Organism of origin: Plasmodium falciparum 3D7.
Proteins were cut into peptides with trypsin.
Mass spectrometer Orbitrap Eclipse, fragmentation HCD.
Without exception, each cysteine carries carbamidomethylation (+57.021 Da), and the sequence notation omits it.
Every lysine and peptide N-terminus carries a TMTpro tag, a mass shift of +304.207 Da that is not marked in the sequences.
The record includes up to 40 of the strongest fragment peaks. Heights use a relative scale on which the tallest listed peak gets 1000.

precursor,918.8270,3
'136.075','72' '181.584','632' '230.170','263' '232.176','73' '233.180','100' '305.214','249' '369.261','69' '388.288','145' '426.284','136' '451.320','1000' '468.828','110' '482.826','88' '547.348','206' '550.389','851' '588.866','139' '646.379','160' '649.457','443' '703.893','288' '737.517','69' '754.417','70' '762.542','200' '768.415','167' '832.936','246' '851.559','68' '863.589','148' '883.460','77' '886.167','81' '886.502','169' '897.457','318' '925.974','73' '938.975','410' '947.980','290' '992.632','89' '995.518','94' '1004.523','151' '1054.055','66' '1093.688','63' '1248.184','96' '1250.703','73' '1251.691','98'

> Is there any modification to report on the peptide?
Yes, report phosphorylation on T5.

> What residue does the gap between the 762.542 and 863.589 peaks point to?
The gap equals 101.047 and corresponds to threonine (T), which has a residue mass of 101.048.

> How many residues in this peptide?
Residue count: 15.

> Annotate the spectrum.
305.214: intact tag; 369.261: b1++; 426.284: b2++; 451.320: y1; 482.826: b3++; 547.348: b4++; 550.389: y2; 588.866: b5-H3PO4++; 646.379: b6-H3PO4++; 649.457: y3; 703.893: b7-H3PO4++; 737.517: b1; 762.542: y4; 768.415: b8-H3PO4++; 832.936: b9-H3PO4++; 851.559: b2; 863.589: y5; 886.167: precursor-H3PO4+++; 886.502: precursor-H3PO4+++ iso1; 897.457: b10-H3PO4++; 947.980: b11-H3PO4++; 992.632: y6; 1004.523: b12-H3PO4++; 1054.055: b13-H3PO4++; 1093.688: b4

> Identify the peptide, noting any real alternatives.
{"KNIET[Phospho]DDEEETLVVK": 0.99}

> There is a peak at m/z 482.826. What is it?
The peak at m/z 482.826 belongs to b3++, i.e. the first 3 residues (KNI), charge 2+.

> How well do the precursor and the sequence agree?
The theoretical value, m/z 918.8259, yields a relative error of +1.2 ppm.

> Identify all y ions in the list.
y1, y2, y3, y4, y5 and y6.

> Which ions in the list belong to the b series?
b1, b2, b3 and b4.